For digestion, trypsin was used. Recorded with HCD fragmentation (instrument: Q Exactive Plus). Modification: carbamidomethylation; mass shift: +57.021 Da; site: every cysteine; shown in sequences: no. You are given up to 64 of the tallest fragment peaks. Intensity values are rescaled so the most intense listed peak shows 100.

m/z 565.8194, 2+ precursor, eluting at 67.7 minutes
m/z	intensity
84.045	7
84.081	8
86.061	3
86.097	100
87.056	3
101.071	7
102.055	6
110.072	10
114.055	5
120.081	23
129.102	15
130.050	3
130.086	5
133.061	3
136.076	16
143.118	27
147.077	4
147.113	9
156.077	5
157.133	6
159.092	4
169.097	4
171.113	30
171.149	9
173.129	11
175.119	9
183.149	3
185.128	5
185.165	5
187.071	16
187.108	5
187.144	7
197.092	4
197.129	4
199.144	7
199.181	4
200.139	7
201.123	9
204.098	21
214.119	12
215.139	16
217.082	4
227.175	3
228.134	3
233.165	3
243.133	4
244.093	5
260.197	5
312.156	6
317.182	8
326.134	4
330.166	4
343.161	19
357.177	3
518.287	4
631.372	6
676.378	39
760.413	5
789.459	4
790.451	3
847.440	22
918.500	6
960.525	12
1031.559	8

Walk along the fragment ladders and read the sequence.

Precursor neutral mass is 1129.624 Da (m/z 565.8194, charge state 2+).

With water plus a proton (19.018) as the starting point, the y ladder from the C-terminus reads:
y1 147.113: +128.095 = K
y2 260.197: +113.084 = L/I
y4 518.287: +258.090 = possibly E + E
y5 631.372: +113.085 = L/I
y6 760.413: +129.041 = E
y7 847.440: +87.027 = S
y8 960.525: +113.085 = L/I
y9 1031.559: +71.034 = A
Going from the last y ion to the whole peptide (MH+): 99.07 = V

These singly charged ions give only part of the sequence: VALSEL(258.090 Da)LK. L = Leu or Ile.

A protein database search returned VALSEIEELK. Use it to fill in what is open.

The gap of 258.090 is EE, calculated 258.085.
The whole peptide comes to 1129.623 Da, against 1129.624 measured.

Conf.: 99%
Labelled peaks: imm(E-H2O) = 84.045; imm(K-NH3) = 84.081; imm(L/I) = 86.097; imm(E) = 102.055; y1-H2O = 129.102; y1-NH3 = 130.086; a2 = 143.118; y1 = 147.113; b2 = 171.113; y2 = 260.197; int LSE-H2O = 312.156; int LSE = 330.166; y4 = 518.287; y5 = 631.372; y6 = 760.413; y7 = 847.440; y8 = 960.525; y9 = 1031.559